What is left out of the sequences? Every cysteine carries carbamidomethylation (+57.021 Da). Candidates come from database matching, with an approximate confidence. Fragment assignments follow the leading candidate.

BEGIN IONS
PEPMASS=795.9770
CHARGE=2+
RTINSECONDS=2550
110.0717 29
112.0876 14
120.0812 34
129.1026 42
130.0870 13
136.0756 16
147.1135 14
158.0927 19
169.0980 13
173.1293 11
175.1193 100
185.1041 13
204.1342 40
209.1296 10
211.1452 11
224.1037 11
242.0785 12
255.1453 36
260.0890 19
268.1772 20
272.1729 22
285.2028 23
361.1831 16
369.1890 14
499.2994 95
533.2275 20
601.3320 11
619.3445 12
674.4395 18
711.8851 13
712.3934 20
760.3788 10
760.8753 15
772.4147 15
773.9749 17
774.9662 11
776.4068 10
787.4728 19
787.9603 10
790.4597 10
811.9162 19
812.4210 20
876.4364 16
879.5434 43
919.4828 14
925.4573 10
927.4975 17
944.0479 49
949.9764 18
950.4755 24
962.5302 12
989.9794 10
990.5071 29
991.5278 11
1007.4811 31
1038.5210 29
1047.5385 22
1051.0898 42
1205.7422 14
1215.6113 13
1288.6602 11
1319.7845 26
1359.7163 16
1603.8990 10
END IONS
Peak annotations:
175.12 → y1
272.17 → y2
879.54 → y8
1205.74 → b12
1319.78 → b13
158.09 → y1-17
255.15 → y2-17
369.19 → y3-17
129.10 → a2
787.47 → parent-17(2+)
112.09 → immonium R-17
ID: VGLNTARPLLAVNPR
Confidence in the match: fairly high
Competing matches: -
Modified residues: none
Chemical formula: C70H123N23O19
Monoisotopic mass: 1589.9366 Da
Precursor mass error: +1.8 ppm
Bonds covered: 4 of 14
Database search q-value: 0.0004
Protein: Shikimate kinase (aroK, A0ABY6IKU5)
Residues: 101-115
Species: Streptomyces peucetius
Observed mass: 1589.939 Da

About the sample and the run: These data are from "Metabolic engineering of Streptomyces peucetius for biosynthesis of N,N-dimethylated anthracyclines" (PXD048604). Origin (species): Streptomyces peucetius subsp. caesius. The protease used was trypsin. Spectra were acquired by HCD fragmentation; the instrument was Q Exactive HF.